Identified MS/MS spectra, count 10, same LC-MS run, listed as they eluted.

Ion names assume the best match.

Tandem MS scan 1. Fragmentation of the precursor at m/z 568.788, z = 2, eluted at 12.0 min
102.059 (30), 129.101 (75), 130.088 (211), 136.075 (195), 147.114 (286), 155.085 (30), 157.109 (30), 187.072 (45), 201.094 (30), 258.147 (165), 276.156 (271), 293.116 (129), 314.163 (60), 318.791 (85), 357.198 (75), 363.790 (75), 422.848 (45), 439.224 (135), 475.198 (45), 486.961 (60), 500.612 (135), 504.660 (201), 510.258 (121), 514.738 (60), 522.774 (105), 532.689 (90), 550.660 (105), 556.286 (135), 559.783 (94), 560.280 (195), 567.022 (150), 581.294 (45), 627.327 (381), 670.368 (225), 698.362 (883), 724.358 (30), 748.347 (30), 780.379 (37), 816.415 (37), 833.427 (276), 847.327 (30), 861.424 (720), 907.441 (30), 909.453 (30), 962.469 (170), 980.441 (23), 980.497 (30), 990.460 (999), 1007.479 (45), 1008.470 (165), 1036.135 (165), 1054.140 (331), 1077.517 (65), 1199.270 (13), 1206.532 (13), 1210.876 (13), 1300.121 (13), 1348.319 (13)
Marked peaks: 129.101 -> y1-H2O, 130.088 -> y1-NH3, 136.075 -> Imm-Y, 147.114 -> y1, 258.147 -> y2-H2O, 276.156 -> y2, 293.116 -> internal-YE, 314.163 -> b6^2, 439.224 -> y3, 510.258 -> y4, 556.286 -> b5, 559.783 -> precursor-H2O^2, 560.280 -> precursor-NH3^2, 581.294 -> y5, 627.327 -> b6, 670.368 -> a7, 698.362 -> b7, 780.379 -> y7, 833.427 -> a8, 861.424 -> b8, 962.469 -> y9-H2O, 990.460 -> b9
First choice: RAEAQAAYEK
Posterior probability: 99%
Not ruled out: n/a
Mods: none | Bond coverage: 6 of 9

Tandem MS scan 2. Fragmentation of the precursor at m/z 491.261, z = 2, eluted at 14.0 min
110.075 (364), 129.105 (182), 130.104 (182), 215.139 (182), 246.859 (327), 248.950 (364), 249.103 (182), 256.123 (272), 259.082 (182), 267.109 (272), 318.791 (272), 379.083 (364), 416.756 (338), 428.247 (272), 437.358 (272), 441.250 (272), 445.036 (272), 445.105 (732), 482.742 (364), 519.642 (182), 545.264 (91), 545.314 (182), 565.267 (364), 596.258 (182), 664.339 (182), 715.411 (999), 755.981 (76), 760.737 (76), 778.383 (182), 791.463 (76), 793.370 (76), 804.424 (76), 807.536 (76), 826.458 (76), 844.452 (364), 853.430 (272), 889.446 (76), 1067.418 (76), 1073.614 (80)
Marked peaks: 249.103 -> b2-H2O, 267.109 -> b2, 482.742 -> precursor-NH3^2, 545.314 -> y5, 565.267 -> b5, 664.339 -> b6, 715.411 -> y7, 778.383 -> b7, 844.452 -> y8
First choice: HEGLQVNGK
Posterior probability: 99%
Not ruled out: n/a
Mods: none | Bond coverage: 6 of 8

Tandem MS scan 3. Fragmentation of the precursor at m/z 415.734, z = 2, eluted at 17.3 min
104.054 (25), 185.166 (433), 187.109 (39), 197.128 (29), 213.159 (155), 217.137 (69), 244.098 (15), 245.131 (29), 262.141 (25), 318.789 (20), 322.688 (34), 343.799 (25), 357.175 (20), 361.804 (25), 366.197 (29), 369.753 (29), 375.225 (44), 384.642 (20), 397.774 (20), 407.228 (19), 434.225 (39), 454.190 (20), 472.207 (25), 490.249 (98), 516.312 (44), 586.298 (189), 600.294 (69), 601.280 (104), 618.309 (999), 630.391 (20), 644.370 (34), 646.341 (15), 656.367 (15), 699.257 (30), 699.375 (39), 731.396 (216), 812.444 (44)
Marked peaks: 185.166 -> a2, 213.159 -> b2, 262.141 -> y2, 357.175 -> internal-IQD, 366.197 -> y6^2, 375.225 -> y3, 407.228 -> precursor-NH3^2, 472.207 -> internal-QDID, 490.249 -> y4, 600.294 -> y5-H2O, 601.280 -> y5-NH3, 618.309 -> y5, 731.396 -> y6
First choice: VIQDIDK
Posterior probability: 99%
Not ruled out: n/a
Mods: none | Bond coverage: 5 of 6

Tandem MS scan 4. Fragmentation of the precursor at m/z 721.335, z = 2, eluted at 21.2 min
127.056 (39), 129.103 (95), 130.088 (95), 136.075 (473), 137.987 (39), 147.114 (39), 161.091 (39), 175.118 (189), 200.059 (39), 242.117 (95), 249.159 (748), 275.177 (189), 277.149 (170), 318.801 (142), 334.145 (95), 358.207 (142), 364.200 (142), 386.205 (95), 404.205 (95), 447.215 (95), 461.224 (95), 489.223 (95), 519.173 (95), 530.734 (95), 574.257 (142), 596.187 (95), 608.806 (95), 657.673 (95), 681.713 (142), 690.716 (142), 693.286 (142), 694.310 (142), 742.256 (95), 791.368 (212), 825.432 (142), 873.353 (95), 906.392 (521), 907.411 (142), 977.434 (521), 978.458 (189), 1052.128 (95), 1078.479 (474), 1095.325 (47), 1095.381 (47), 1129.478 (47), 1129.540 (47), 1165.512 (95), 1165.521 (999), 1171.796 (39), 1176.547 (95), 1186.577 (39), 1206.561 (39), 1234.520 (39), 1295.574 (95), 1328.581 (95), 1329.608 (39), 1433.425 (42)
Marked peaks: 129.103 -> y1-H2O, 130.088 -> y1-NH3, 136.075 -> Imm-Y, 147.114 -> y1, 249.159 -> a2, 277.149 -> b2, 386.205 -> y3-H2O, 447.215 -> b4-H2O, 489.223 -> y8^2, 530.734 -> y9-H2O^2, 574.257 -> y10-H2O^2, 791.368 -> y6, 906.392 -> y7, 977.434 -> y8, 1078.479 -> y9, 1165.512 -> y10, 1295.574 -> b11, 1328.581 -> y11
First choice: LYSTADC(+57.02)NLEQK
Posterior probability: 99%
Not ruled out: n/a
Mods: carbamidomethylation on C7 | Bond coverage: 7 of 11

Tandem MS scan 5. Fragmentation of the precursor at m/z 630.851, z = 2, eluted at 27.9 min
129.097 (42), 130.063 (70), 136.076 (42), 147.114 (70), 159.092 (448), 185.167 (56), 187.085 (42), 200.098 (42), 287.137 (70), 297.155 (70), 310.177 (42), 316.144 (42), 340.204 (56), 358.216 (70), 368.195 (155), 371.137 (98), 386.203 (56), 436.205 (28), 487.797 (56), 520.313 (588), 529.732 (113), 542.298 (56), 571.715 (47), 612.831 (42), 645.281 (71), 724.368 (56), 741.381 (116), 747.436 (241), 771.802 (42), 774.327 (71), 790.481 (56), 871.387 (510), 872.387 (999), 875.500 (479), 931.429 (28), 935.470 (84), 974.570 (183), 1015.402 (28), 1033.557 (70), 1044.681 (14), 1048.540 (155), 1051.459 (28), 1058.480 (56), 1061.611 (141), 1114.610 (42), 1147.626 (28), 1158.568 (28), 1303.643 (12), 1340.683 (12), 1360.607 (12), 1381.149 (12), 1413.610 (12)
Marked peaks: 136.076 -> Imm-Y, 147.114 -> y1, 287.137 -> b4, 310.177 -> y2, 368.195 -> b5-H2O, 386.203 -> b5, 520.313 -> y4, 724.368 -> b8-NH3, 741.381 -> b8, 747.436 -> y6, 875.500 -> y7, 974.570 -> y8, 1061.611 -> y9, 1114.610 -> b11
First choice: AGASVQNIPLYK
Posterior probability: 99%
Not ruled out: n/a
Mods: none | Bond coverage: 7 of 11

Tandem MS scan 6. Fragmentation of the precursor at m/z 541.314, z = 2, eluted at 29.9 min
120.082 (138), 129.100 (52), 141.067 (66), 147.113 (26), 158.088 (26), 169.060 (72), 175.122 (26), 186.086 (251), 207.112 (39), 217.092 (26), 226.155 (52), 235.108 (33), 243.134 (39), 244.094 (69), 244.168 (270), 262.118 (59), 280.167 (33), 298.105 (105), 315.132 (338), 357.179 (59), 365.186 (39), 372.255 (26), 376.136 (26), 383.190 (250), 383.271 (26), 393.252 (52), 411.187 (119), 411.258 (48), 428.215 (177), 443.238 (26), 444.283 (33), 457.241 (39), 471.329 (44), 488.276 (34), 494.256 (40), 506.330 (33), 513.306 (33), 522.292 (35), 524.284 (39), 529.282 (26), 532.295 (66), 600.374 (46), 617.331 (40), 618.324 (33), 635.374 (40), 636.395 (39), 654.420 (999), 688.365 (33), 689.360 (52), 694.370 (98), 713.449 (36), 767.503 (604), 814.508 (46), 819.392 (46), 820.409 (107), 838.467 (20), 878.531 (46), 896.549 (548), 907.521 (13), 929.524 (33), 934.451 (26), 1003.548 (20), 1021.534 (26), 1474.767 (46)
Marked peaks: 147.113 -> y1, 169.060 -> b2-NH3, 186.086 -> b2, 226.155 -> y2-H2O, 243.134 -> internal-EI, 244.094 -> internal-NE, 244.168 -> y2, 298.105 -> b3-NH3, 315.132 -> b3, 357.179 -> internal-NEI, 411.187 -> b4-NH3, 428.215 -> b4, 444.283 -> y4, 654.420 -> y6, 767.503 -> y7, 838.467 -> b8, 878.531 -> y8-H2O, 896.549 -> y8
First choice: ANEILPSIPK
Posterior probability: 99%
Not ruled out: n/a
Mods: none | Bond coverage: 6 of 9

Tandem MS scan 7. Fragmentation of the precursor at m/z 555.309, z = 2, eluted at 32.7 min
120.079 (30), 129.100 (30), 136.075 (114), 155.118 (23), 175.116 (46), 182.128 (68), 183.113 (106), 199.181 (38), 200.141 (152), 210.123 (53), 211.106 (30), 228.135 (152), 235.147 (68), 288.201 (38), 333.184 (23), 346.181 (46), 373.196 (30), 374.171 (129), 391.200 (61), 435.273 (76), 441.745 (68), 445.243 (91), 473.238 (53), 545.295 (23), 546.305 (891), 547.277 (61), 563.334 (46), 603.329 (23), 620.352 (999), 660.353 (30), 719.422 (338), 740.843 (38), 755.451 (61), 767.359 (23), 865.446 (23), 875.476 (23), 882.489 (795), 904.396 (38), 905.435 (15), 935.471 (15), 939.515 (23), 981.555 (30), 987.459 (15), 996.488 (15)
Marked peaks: 120.079 -> Imm-F, 136.075 -> Imm-Y, 175.116 -> y1, 200.141 -> a2, 210.123 -> b2-H2O, 211.106 -> b2-NH3, 228.135 -> b2, 288.201 -> y2, 374.171 -> b3-NH3, 391.200 -> b3, 435.273 -> y3, 441.745 -> y7^2, 473.238 -> b4-NH3, 546.305 -> precursor-H2O^2, 547.277 -> b5, 563.334 -> y4, 603.329 -> y5-NH3, 620.352 -> y5, 719.422 -> y6, 865.446 -> y7-NH3, 882.489 -> y7, 981.555 -> y8
First choice: QVYVGQFLR
Posterior probability: 99%
Not ruled out: n/a
Mods: none | Bond coverage: 8 of 8

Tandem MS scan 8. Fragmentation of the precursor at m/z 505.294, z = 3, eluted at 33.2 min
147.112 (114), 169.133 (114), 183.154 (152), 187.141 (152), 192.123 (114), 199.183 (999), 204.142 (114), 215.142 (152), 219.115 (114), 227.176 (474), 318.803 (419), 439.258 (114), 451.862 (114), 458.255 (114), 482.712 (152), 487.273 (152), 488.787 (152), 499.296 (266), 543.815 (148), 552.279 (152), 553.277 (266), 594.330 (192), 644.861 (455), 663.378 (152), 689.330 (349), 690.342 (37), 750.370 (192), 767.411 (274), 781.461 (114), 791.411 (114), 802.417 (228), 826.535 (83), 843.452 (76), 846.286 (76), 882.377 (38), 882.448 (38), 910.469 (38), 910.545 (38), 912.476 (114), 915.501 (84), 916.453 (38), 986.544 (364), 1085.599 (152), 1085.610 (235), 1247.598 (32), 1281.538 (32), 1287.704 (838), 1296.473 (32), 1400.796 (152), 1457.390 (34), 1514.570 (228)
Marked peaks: 147.112 -> y1, 199.183 -> a2, 227.176 -> b2, 458.255 -> y8^2, 499.296 -> precursor-H2O^3, 552.279 -> y5, 689.330 -> y6, 802.417 -> y7, 915.501 -> y8, 986.544 -> y9, 1085.610 -> y10, 1287.704 -> y12, 1400.796 -> y13
First choice: LLTTVALIHYANGK
Posterior probability: 99%
Not ruled out: n/a
Mods: none | Bond coverage: 9 of 13

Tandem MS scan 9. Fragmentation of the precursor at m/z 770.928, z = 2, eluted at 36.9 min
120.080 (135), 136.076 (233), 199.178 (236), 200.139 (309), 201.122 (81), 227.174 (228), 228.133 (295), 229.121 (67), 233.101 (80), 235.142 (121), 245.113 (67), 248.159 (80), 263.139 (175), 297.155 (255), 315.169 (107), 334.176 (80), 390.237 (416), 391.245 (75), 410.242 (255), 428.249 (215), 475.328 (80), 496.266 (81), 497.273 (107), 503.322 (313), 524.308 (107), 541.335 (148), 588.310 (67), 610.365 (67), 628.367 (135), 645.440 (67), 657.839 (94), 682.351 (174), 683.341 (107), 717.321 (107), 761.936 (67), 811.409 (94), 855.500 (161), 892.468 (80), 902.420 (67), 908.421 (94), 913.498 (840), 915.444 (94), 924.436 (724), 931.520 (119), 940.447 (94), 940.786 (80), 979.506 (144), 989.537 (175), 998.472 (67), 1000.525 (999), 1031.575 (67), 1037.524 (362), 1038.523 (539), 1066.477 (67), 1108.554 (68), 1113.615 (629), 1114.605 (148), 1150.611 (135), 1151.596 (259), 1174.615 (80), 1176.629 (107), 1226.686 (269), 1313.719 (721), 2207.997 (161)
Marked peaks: 200.139 -> a2, 201.122 -> y2-NH3, 228.133 -> b2, 297.155 -> b3-H2O, 315.169 -> b3, 410.242 -> b4-H2O, 428.249 -> b4, 524.308 -> b5-NH3, 541.335 -> b5, 610.365 -> b6-H2O, 628.367 -> b6, 761.936 -> precursor-H2O^2, 913.498 -> y8, 1000.525 -> y9, 1113.615 -> y10, 1226.686 -> y11, 1313.719 -> y12
First choice: NLSLLSPDQIELAK
Posterior probability: 90%
Not ruled out: n/a
Mods: none | Bond coverage: 5 of 13
Apparently also in the isolation window: LLYLLNQGETFTK, charge 2, m/z 770.42; its peaks: 227.174 -> b2, 248.159 -> y2, 390.237 -> b3, 503.322 -> b4, 924.436 -> y8, 1037.524 -> y9, 1150.611 -> y10

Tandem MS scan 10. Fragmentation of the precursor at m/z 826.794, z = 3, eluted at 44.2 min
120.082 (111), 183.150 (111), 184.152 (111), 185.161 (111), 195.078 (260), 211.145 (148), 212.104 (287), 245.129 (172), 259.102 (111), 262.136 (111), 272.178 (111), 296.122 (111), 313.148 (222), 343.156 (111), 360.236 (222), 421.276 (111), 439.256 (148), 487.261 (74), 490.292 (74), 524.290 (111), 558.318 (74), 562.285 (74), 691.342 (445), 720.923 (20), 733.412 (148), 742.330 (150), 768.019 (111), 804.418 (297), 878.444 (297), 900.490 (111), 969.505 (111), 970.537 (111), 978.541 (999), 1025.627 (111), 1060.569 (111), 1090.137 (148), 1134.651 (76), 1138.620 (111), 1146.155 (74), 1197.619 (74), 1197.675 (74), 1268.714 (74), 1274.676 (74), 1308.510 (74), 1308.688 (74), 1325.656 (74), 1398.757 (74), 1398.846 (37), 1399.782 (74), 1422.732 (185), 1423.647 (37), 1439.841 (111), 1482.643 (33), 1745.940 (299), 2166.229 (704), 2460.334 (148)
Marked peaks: 183.150 -> internal-PI-CO, 195.078 -> b2-NH3, 211.145 -> internal-PI, 212.104 -> b2, 296.122 -> b3-NH3, 313.148 -> b3, 360.236 -> y3, 439.256 -> internal-PLID, 562.285 -> y5, 691.342 -> y6, 733.412 -> b7, 804.418 -> y7, 900.490 -> y8-NH3, 978.541 -> y17^2, 1422.732 -> y12, 1745.940 -> y15, 2166.229 -> y19
First choice: NPTPIPIPLIDINYLIESDGRK
Posterior probability: 90%
Not ruled out: n/a
Mods: none | Bond coverage: 9 of 21

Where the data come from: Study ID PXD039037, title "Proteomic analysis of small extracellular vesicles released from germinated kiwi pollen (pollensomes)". Source species: Actinidia chinensis. Sample details: material: extracellular vesicles from pollen; treatment: germinated pollen; medium: germination medium (10% sucrose, boric acid, calcium nitrate). Digestion enzyme: trypsin. Mass spectrometer used: TripleTOF 6600.